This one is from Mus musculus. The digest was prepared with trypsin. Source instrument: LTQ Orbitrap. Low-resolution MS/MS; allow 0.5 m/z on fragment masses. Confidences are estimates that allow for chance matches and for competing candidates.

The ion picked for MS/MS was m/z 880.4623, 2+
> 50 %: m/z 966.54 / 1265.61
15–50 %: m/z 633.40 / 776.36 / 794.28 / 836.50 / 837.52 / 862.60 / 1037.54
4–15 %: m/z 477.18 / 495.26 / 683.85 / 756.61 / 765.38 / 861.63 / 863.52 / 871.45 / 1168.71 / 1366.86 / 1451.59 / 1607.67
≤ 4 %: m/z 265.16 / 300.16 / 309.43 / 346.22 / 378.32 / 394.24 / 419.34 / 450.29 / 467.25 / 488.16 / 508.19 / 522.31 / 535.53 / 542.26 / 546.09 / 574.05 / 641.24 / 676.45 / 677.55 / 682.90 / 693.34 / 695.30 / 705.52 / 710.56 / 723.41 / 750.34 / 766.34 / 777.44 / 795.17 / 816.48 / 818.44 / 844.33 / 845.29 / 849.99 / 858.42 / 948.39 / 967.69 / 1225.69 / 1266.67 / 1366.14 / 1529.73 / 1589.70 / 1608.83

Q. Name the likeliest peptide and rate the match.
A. VMYTPMAPGNYLIGVK(+6.02) [very strong]

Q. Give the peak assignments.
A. 477.18 b4-H2O; 495.26 b4; 633.40 y12++; 683.85 y13++; 723.41 b6; 756.61 y14-H2O++; 765.38 y14++; 776.36 b7-H2O; 777.44 b7-H2O 13C; 794.28 b7; 795.17 b7 13C; 871.45 p-H2O++; 966.54 y9; 967.69 y9 13C; 1037.54 y10; 1168.71 y11; 1265.61 y12; 1266.67 y12 13C; 1366.86 y13; 1451.59 b13; 1529.73 y14; 1607.67 b15; 1608.83 b15 13C

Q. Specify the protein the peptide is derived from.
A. Filamin-B (Flnb, Q80X90), residues 2440 to 2455.